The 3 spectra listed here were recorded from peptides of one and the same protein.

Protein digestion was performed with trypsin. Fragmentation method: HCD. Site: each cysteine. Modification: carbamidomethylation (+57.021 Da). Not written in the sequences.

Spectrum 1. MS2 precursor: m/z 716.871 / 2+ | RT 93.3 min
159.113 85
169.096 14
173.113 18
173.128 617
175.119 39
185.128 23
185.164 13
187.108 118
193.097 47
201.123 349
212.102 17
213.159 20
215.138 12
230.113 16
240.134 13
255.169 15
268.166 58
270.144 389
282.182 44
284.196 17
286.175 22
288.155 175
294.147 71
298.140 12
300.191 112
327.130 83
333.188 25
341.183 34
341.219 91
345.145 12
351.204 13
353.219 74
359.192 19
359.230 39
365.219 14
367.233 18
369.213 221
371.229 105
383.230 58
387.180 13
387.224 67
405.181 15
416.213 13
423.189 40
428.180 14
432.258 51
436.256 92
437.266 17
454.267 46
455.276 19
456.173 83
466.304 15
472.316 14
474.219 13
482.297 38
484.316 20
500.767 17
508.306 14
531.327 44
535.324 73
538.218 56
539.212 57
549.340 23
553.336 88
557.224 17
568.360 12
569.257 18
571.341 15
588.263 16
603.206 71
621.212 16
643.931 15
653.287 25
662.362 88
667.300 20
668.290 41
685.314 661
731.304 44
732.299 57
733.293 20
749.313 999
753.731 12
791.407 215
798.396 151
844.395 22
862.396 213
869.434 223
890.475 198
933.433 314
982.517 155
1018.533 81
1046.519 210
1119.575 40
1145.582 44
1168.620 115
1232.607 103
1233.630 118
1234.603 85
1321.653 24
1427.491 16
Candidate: TVSVLALPNDEM[Oxidation]K
P(correct): 0.99
Next best: none
Annotated peaks:
294.147,y2
423.189,y3
538.218,y4
749.313,y6
862.396,y7
933.433,y8
1046.519,y9
1145.582,y10
1232.607,y11
201.123,b2
288.155,b3
387.224,b4
571.341,b6
359.192,y3-64
405.181,y3-18
474.219,y4-64
588.263,y5-64
685.314,y6-64
731.304,y6-18
798.396,y7-64
844.395,y7-18
869.434,y8-64
982.517,y9-64
1168.620,y11-64
270.144,b3-18
369.213,b4-18
482.297,b5-18
553.336,b6-18
173.128,a2
359.230,a4
159.113,int VS-28
169.096,int VS-18
185.128,int LA
185.164,int VL-28
187.108,int VS
212.102,int PN
213.159,int VL
268.166,int VSV-18
282.182,int ALP
284.196,int VLA
286.175,int VSV
300.191,int SVL
327.130,int PND
371.229,int SVLA
456.173,int PNDE
603.206,int PNDEM[Oxidation]
Another precursor seems to contribute: LSDTQVEMVVSAR [z=2] - y1 175.119, y3 333.188, y4 432.258, y5 531.327, y6 662.362, y7 791.407, y8 890.475, y9 1018.533, y10 1119.575, y11 1234.603

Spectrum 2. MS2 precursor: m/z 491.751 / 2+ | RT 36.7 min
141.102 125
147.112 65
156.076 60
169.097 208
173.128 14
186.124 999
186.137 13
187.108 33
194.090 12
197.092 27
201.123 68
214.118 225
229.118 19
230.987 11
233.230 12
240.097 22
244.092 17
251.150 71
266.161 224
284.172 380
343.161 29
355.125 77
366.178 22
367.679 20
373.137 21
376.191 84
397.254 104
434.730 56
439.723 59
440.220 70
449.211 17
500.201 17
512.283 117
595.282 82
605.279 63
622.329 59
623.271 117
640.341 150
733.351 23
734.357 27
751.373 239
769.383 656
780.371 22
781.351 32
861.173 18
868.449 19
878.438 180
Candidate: NVEQDIHK
P(correct): 0.99
Next best: none
Annotated peaks:
147.112,y1
284.172,y2
397.254,y3
512.283,y4
640.341,y5
769.383,y6
868.449,y7
434.730,y7^2
214.118,b2
343.161,b3
266.161,y2-18
622.329,y5-18
751.373,y6-18
376.191,y6-18^2
197.092,b2-17
186.124,a2
201.123,int VE-28
229.118,int VE
244.092,int QD
251.150,int IH
355.125,int EQD-18
366.178,int DIH
373.137,int EQD

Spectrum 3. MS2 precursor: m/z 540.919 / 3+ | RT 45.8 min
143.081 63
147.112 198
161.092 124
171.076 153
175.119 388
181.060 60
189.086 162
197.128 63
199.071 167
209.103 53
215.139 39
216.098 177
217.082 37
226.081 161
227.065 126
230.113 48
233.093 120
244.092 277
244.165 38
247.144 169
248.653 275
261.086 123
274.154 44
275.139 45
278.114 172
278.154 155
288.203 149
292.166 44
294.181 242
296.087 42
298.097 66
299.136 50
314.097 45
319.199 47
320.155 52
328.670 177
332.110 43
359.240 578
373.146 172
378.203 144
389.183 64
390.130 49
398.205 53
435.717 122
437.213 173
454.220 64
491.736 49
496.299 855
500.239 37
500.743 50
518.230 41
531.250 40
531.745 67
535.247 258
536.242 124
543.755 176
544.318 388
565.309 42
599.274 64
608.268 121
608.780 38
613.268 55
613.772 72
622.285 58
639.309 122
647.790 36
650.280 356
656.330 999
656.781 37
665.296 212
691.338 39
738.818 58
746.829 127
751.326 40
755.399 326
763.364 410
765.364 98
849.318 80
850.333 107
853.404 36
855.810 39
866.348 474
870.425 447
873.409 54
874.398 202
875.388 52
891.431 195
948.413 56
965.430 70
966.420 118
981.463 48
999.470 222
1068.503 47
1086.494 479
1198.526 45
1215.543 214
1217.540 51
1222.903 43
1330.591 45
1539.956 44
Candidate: KYNESEDVCHAIR
P(correct): 0.99
Next best: none
Annotated peaks:
175.119,y1
288.203,y2
359.240,y3
496.299,y4
248.653,y4^2
656.330,y5
328.670,y5^2
755.399,y6
378.203,y6^2
870.425,y7
435.717,y7^2
999.470,y8
500.239,y8^2
1086.494,y9
543.755,y9^2
1215.543,y10
665.296,y11^2
746.829,y12^2
292.166,b2
535.247,b4
622.285,b5
751.326,b6
866.348,b7
965.430,b8
639.309,y5-17
320.155,y5-17^2
853.404,y7-17
981.463,y8-18
1198.526,y10-17
599.274,y10-18^2
656.781,y11-17^2
274.154,b2-18
275.139,b2-17
389.183,b3-17
518.230,b4-17
849.318,b7-17
199.071,int ES-18
209.103,int HA
216.098,int NE-28
217.082,int ES
226.081,int NE-18
244.092,int NE
278.114,int YN
298.097,int CH
314.097,int SED-18
332.110,int SED
Another precursor seems to contribute: STQINEEMK [z=2] - y1 147.112, b2 189.086, y2 278.154, y4 536.242, y5 650.280, y6 763.364, y7 891.431

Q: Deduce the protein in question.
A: Ribonuclease Y 1 (rny1, Q6MNQ3, Bdellovibrio bacteriovorus).

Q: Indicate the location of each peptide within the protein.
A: NVEQDIHK (69-76), TVSVLALPNDEMK (211-223), KYNESEDVCHAIR (393-405).

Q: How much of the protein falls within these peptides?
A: The peptides cover 34 of the 521 residues, i.e. 7%.